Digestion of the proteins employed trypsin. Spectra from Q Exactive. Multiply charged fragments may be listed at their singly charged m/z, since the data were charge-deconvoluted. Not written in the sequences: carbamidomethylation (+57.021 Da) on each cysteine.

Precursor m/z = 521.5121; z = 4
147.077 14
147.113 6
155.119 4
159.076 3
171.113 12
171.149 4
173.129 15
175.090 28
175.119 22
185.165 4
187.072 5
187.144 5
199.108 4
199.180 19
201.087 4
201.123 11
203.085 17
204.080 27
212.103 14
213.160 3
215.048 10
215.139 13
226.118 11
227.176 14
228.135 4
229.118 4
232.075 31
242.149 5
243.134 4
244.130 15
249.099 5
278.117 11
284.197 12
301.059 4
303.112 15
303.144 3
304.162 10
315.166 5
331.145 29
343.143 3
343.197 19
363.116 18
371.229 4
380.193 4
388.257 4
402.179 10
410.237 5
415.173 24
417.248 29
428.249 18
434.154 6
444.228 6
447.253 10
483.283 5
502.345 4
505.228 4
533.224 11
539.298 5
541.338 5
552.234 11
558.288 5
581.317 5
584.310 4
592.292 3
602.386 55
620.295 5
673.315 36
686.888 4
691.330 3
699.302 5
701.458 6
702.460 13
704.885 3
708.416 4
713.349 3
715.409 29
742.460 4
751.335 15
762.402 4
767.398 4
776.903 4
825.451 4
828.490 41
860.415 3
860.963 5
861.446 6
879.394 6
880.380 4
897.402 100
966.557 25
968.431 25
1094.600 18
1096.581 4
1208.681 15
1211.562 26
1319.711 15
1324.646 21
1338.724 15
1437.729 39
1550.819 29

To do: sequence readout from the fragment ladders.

Precursor: m/z 521.5121; charge: 4+; neutral mass: 2082.019 Da.

y series, C-terminal end first, starting from the mass of water plus a proton (19.018):
y1 147.077: +128.059 = Q
y2 278.117: +131.040 = M
y3 415.173: +137.056 = H
y4 552.234: +137.061 = H
y5 699.302: +147.068 = F
y7 897.402: +198.100 = tentatively P + T, order unknown
y8 968.431: +71.029 = A
y10 1211.562: +243.131 = tentatively D + K, or R + S, order unknown
y11 1324.646: +113.084 = L/I
y12 1437.729: +113.083 = L/I
y13 1550.819: +113.090 = L/I
Delta mass, final y ion to intact peptide (MH+): 532.21 = residues not identified by this step

b ladder, read from the N-terminal end, beginning with a proton (1.007):
b2 203.085: +202.078 = tentatively A + M, or D + S, or T + T, order unknown
b3 363.116: +160.031 = C(+57.02)
b4 434.154: +71.038 = A
b5 533.224: +99.070 = V

From these steps alone: <202.078>CAVLLL<243.131>A<198.100>FHHMQ. Any L could be I.

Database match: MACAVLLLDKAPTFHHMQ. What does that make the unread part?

MA accounts for the 202.078 gap (calc. 202.078).
DK accounts for the 243.131 gap (calc. 243.122).
PT accounts for the 198.100 gap (calc. 198.100).
Its calculated mass is 2082.021 Da, and the precursor gives 2082.019.

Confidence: very high, 99%
Peak identities: 897.40 = y_7; 1437.73 = y_12; 1550.82 = y_13; 331.15 = int CAV; 175.09 = a_2; 1211.56 = y_10; 968.43 = y_8; 415.17 = y_3; 1324.65 = y_11; 428.25 = int LDKA; 363.12 = b_3; 203.09 = b_2; 303.11 = int ACA; 751.34 = int PTFHHM; 147.08 = y_1; 284.20 = int AVL; 278.12 = y_2; 552.23 = y_4; 533.22 = b_5; 402.18 = int ACAV; 444.23 = int CAVL; 879.39 = y_7-H2O; 434.15 = b_4; 699.30 = y_5; 620.30 = int PTFHH; 315.17 = int DKA; 860.96 = y_15++; 880.38 = y_7-NH3; 767.40 = y_13-NH3++; 825.45 = y_14++; 505.23 = a_5